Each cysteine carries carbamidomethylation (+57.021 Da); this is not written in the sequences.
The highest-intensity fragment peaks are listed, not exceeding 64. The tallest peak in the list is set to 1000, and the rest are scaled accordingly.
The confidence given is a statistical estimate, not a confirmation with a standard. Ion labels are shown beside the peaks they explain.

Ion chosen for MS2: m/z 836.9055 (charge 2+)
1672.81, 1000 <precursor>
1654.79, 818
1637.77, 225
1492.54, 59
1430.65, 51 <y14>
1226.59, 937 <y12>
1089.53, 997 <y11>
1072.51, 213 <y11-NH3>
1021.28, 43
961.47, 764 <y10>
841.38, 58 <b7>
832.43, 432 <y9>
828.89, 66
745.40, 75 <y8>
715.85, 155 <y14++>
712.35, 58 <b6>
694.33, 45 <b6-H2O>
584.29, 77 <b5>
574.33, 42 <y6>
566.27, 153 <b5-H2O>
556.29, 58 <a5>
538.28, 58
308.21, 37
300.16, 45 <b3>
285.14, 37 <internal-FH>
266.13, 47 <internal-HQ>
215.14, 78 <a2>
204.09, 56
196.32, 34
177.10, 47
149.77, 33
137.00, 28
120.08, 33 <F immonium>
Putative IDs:
  EIGFHQESGNTGAIGR: firm, 99%
PTMs: none
Chemical formula: C70H109N23O25
Calculated mass: 1671.7965 Da
Precursor error: -0.0 ppm
Matched intensity: 78%
Bonds covered: 8 of 15
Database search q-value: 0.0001
Protein match: Gamma-soluble NSF attachment protein (LOC113506608, A0A7E5WWM3)
Residues: 179-194
Organism: Trichoplusia ni
Precursor neutral mass: 1671.796 Da

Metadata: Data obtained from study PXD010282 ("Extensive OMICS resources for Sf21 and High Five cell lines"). The study's record names Spodoptera frugiperda and Trichoplusia ni. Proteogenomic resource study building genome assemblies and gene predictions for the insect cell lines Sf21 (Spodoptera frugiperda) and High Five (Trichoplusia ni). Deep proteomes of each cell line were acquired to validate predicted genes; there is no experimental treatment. Conditions of this sample: strain: High Five; material: cells; extract: tryptic peptides, high pH reversed-phase prefractionated; method: MaxQuant Andromeda peak list, HCD FTMS. The proteins had been digested by trypsin. The peak lists were processed by MaxQuant, which moves fragments of known charge to their 1+ m/z.